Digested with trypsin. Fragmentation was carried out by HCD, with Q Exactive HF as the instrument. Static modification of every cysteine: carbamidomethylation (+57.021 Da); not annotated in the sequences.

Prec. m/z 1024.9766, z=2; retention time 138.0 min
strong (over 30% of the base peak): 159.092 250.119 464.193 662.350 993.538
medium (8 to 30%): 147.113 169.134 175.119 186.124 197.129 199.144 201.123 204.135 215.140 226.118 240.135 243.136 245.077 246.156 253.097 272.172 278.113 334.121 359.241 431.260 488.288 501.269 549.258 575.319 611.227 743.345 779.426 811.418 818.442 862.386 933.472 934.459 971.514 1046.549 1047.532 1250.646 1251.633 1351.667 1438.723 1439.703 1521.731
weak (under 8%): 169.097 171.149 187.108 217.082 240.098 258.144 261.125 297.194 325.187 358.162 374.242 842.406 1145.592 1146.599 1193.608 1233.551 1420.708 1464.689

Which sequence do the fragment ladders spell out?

The neutral mass calculated from the precursor m/z 1024.9766 and charge 2+ is 2047.939 Da.

y ladder, starting at 19.018 for water plus a proton, read from the C-terminus:
y1 147.113: +128.095 = K
y2 204.135: +57.022 = G
y4 374.242: +170.107 = a gap, perhaps A + V, or G + L/I
y5 431.260: +57.018 = G
y6 488.288: +57.028 = G
y7 575.319: +87.031 = S
y8 662.350: +87.031 = S
y? 818.442: +156.092 = a gap, perhaps R, or G + V
y? 933.472: +115.030 = D
y? 1046.549: +113.077 = L/I
y? 1193.608: +147.059 = F
y? 1250.646: +57.038 = G
y? 1438.723: +188.077 = a gap, perhaps G + M, or S + T
Gap from the last y ion to MH+: 610.22 = a gap that this step does not resolve

b ladder (N-terminus first), start = proton (1.007):
b2 278.113: +277.106 = a gap, perhaps N + Y
b3 464.193: +186.080 = W
b4 611.227: +147.034 = M(+15.99)

Combined: <277.106>WM(ox)<188.077>GFLD<156.092>SSGG<170.107>GK. These steps give only the mass of each gap. L is written for L/I.

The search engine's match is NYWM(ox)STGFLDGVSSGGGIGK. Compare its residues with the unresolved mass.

The gap of 277.106 is NY, calculated 277.106.
The gap of 188.077 is ST, calculated 188.080.
The gap of 156.092 is GV, calculated 156.090.
The gap of 170.107 is GI, calculated 170.106.
The whole peptide comes to 2047.931 Da, against 2047.939 measured.

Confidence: 99%
Assigned peaks:
y1: 147.113
imm W: 159.092
y2-H2O: 186.124
y2-NH3: 187.108
y2: 204.135
a2: 250.119
b2: 278.113
WM(ox) internal: 334.121
y4: 374.242
y5: 431.260
b3: 464.193
y6: 488.288
y7: 575.319
b4: 611.227
y8: 662.350
y10: 818.442
y11: 933.472
y12: 1046.549
y13: 1193.608
y14: 1250.646
y15: 1351.667
y16-H2O: 1420.708
y16: 1438.723